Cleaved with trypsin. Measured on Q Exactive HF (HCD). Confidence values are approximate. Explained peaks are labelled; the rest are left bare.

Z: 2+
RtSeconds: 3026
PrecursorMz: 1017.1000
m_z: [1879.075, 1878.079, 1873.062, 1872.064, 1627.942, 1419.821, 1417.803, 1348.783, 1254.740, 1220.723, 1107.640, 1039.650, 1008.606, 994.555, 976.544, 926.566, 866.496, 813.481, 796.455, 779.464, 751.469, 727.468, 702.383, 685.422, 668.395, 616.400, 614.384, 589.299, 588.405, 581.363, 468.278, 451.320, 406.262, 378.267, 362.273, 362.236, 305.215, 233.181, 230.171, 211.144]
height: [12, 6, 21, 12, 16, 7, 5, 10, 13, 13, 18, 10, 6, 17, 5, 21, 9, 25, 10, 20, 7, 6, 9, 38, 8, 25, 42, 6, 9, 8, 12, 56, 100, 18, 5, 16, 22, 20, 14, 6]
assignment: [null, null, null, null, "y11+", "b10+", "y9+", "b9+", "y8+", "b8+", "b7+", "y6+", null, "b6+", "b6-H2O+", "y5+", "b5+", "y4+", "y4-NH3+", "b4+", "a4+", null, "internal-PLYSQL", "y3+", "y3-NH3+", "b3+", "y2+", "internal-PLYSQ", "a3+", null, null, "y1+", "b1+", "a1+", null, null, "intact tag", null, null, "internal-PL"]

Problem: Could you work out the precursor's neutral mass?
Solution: It comes to 2032.185 Da, via (m/z − 1.00728) × 2.

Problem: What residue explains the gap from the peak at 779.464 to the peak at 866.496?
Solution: The spacing comes out at 87.032. That corresponds to serine (S), residue mass 87.032.

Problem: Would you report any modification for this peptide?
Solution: Yes: a TMTpro tag on the N-terminus and a TMTpro tag on K12.

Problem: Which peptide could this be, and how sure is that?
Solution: (tmtpro)-TPLYSQLLQAYK(tmtpro)
Estimated confidence: firm, 99%